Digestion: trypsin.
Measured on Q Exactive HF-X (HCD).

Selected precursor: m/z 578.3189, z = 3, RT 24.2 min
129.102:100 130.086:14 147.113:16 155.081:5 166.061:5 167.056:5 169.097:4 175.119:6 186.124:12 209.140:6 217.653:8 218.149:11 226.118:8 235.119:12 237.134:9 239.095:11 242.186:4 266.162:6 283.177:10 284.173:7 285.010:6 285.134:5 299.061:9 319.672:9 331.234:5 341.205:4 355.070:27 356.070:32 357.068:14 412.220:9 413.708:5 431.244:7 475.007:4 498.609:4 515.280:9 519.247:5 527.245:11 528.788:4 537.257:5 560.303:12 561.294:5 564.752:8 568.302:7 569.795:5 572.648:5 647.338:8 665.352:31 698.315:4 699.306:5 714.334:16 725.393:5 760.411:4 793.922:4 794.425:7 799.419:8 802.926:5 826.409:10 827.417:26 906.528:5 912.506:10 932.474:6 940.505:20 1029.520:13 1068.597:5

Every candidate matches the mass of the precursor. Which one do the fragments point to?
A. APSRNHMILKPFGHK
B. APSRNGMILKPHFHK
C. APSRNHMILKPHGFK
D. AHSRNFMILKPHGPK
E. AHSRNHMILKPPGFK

Choice B (APSRNGMILKPHFHK).

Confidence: 99%
Identified fragments: y1 +K 147.113 | y2 +H 284.173 | y3 +F 431.244 | y4 +H 568.302 | y5 +P 665.352 | y7 +LK 906.528 | b2 +AP 169.097 | b7 714.334 | b8 +I 827.417 | b9 +L 940.505 | b10 +K 1068.597 | b13^2 +PHF 725.393 | b14^2 +H 793.922 | y1-18 129.102 | y1-17 130.086 | y2-18 266.162 | a9 912.506 | prec-17^3 572.648 | int. PHFH 519.247 | b14^2 13C 794.425